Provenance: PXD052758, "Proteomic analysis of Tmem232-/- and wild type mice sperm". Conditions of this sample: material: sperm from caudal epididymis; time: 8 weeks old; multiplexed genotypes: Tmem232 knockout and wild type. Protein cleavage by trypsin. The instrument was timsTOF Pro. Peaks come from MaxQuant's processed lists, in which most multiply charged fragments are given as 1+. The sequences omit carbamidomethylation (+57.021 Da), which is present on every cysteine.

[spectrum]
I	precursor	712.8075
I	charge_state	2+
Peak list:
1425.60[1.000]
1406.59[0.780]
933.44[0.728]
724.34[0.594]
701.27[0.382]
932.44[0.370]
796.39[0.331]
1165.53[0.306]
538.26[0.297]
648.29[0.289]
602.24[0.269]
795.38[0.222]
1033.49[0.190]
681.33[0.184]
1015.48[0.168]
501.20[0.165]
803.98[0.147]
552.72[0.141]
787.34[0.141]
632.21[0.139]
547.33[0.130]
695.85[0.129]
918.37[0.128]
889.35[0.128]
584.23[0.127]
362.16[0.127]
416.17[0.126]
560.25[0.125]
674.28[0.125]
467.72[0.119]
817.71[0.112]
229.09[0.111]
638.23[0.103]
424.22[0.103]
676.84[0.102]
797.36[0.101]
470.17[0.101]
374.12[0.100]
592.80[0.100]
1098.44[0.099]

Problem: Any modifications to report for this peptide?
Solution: No modifications to list.

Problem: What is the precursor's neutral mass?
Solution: First m/z − 1.00728, then × 2: 1423.600 Da.

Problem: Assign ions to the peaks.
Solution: 424.22 = y3+ +NYK; 538.26 = y4+ +N; 724.34 = y5+ +W; 795.38 = y6+ +A; 932.44 = y7+ +H; 1033.49 = y8+ +T; 648.29 = y10++ +MM; 701.27 = b6+; 501.20 = b8++ +WN; 1015.48 = y8-H2O+; 374.12 = b3-H2O+

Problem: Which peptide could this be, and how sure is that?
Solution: EMMTHAWNNYK (99%)

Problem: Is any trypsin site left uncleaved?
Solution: No missed cleavages.

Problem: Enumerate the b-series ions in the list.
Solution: b6 and b8.

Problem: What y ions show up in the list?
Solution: y3, y4, y5, y6, y7, y8 and y10.